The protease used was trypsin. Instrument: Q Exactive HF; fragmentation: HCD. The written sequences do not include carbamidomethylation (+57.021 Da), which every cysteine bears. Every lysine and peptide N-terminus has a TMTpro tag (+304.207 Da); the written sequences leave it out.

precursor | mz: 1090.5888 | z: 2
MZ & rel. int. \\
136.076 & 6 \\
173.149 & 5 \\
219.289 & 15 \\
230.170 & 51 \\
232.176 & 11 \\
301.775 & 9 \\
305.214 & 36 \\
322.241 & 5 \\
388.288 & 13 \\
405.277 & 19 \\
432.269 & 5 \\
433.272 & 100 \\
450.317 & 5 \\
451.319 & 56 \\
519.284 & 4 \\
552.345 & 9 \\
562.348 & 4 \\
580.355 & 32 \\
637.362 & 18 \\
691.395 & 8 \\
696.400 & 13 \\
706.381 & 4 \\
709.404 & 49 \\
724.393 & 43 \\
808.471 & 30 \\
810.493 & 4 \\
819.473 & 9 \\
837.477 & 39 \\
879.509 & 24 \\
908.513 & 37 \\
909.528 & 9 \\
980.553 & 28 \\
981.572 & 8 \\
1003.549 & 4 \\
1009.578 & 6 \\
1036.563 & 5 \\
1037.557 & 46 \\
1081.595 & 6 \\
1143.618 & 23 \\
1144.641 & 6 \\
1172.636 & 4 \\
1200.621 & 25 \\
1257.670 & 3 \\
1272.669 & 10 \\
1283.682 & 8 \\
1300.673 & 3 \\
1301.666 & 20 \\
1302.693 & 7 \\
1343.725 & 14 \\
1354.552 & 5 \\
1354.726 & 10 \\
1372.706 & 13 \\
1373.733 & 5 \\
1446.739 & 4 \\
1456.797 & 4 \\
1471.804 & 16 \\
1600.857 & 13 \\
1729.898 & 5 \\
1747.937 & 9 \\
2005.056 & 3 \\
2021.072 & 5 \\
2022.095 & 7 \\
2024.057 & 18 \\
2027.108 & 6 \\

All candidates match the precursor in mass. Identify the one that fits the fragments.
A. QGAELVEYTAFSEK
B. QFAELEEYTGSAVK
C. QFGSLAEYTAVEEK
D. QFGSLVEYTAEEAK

It is C, QFGSLAEYTAVEEK. Count the b and y ions that match: 4 for A, 4 for B, 16 for C and 9 for D.

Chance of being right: 99%
Labelled peaks:
451.32	y1
709.40	y3
808.47	y4
879.51	y5
980.55	y6
1143.62	y7
1272.67	y8
433.27	b1
637.36	b3
724.39	b4
837.48	b5
908.51	b6
1037.56	b7
1200.62	b8
1301.67	b9
1372.71	b10
562.35	y2-H2O
691.40	y3-H2O
1729.90	y13-H2O
706.38	b4-H2O
819.47	b5-H2O
405.28	a1
552.35	a2
696.40	a4
136.08	imm Y
305.21	tag ion